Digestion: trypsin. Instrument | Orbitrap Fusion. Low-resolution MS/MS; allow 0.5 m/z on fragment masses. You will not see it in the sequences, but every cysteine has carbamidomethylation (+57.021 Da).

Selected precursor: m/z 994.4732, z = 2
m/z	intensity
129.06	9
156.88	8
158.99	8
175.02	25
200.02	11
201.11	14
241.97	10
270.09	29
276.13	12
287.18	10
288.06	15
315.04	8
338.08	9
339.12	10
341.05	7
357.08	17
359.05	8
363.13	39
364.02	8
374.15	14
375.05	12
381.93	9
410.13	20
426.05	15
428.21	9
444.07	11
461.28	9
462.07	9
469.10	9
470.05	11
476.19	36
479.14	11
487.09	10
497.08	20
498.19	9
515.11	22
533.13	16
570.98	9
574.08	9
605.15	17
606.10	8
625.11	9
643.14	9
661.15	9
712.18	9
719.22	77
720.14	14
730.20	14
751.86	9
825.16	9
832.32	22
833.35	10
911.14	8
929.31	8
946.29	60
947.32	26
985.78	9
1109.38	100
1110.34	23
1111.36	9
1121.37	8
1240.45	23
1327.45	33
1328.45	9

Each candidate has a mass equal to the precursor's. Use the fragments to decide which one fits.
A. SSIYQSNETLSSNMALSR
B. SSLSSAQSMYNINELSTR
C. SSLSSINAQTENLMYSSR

B, that is, SSLSSAQSMYNINELSTR. Matched fragment ions of the b and y series: 4 for A, 16 for B and 5 for C.

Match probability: 99%
Assigned peaks: y1 or b2 at 175.02 | b3-H2O at 270.09 | y2 at 276.13 | b3 at 288.06 | b4-H2O at 357.08 | y3 at 363.13 | y3 isotope at 364.02 | b4 at 375.05 | b5-H2O at 444.07 | b5 at 462.07 | y4 at 476.19 | b6-H2O at 515.11 | b6 at 533.13 | y5 at 605.15 | y5 isotope at 606.10 | b7-H2O at 643.14 | b7 at 661.15 | y6 at 719.22 | y6 isotope at 720.14 | b8-H2O at 730.20 | y7 at 832.32 | y7 isotope at 833.35 | y8-NH3 at 929.31 | y8 at 946.29 | y8 isotope at 947.32 | y9 at 1109.38 | y9 isotope at 1110.34 | y10 at 1240.45 | y11 at 1327.45 | y11 isotope at 1328.45